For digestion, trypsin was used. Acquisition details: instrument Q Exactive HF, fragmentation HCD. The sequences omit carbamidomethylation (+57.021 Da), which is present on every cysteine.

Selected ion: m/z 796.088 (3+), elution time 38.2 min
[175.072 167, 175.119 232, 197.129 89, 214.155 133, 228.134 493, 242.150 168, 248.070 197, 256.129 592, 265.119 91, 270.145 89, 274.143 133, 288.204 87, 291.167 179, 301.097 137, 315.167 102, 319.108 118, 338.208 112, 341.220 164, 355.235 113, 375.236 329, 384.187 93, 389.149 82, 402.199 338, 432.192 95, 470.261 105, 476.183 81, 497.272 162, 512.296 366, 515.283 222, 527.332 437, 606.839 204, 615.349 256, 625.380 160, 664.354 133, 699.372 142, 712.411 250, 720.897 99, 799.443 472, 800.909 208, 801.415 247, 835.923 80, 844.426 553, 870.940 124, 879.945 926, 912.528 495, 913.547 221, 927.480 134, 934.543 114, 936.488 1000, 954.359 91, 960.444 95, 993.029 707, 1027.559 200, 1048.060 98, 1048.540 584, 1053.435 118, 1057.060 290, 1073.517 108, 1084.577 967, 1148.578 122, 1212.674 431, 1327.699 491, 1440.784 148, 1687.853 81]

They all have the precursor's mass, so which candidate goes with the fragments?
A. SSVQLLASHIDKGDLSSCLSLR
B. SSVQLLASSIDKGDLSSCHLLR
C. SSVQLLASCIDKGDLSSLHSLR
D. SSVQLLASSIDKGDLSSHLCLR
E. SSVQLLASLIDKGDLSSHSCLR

C, that is, SSVQLLASCIDKGDLSSLHSLR.

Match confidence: 0.99
Peak assignments: {"b2+": 175.072, "y1+": 175.119, "QL-CO internal": 214.155, "VQ internal": 228.134, "QL internal": 242.150, "SC internal": 248.070, "b3-H2O+": 256.129, "b3+": 274.143, "y2+": 288.204, "ASC-H2O internal": 301.097, "SVQ internal": 315.167, "ASC internal": 319.108, "VQL internal": 341.220, "QLL internal": 355.235, "y3+": 375.236, "b4-H2O+": 384.187, "CID internal": 389.149, "b4+": 402.199, "LASC internal": 432.192, "SCID internal": 476.183, "b5-H2O+": 497.272, "y4+": 512.296, "b5+": 515.283, "y11++": 606.839, "y5+": 625.380, "y12++": 664.354, "y6+": 712.411, "y13++": 720.897, "y7+": 799.443, "y14++": 800.909, "y14++ M+1": 801.415, "y15++": 844.426, "y16-H2O++": 870.940, "y16++": 879.945, "y8+": 912.528, "y17-H2O++": 927.480, "y17++": 936.488, "y18++": 993.029, "y9+": 1027.559, "y19-H2O++": 1048.060, "y19-NH3++": 1048.540, "y19++": 1057.060, "y10+": 1084.577, "y11+": 1212.674, "y12+": 1327.699, "y13+": 1440.784, "y15+": 1687.853}